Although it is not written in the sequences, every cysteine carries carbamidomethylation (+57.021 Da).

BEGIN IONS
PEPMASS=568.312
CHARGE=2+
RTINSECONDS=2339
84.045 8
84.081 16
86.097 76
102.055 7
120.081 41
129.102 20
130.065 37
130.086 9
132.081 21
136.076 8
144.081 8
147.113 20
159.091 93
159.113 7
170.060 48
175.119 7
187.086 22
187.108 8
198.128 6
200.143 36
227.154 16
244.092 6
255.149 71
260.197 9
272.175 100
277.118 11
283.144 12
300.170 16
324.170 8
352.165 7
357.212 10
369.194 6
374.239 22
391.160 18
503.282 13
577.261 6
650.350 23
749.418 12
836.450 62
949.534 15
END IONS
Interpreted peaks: 84.045: E-18 immonium; 84.081: K-17 immonium; 86.097: L/I immonium; 102.055: E immonium; 120.081: F immonium; 129.102: y1-18; 130.086: y1-17; 147.113: y1; 159.091: W immonium; 159.113: int. SV-28; 187.108: int. SV; 244.092: int. EN; 260.197: y2; 272.175: a2; 277.118: int. FE; 300.170: b2; 357.212: y3-17; 369.194: b3-18; 374.239: y3; 391.160: int. FEN; 503.282: y4; 650.350: y5; 749.418: y6; 836.450: y7; 949.534: y8
Peptide call: WLSVFENLK - 99%
Modified residues: none
Molecular formula: C55H82N12O14
Calculated monoisotopic mass: 1134.6073 Da
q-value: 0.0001
Protein: L-fucose isomerase (COPRO5265_0283, B5Y7A3)
Location: 91-99
Measured neutral mass: 1134.609 Da

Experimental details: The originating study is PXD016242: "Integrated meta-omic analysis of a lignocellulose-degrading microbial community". Sample details: organism: SEM1b microbial consortium (Ruminiclostridium thermocellum, Coprothermobacter proteolyticus, Methanothermobacter thermautotrophicus and others); material: cells from culture; medium: spruce cellulose medium; time: 13 h. Protein digestion was performed with trypsin. The fragmentation method was HCD, and the measurements were made on Q Exactive.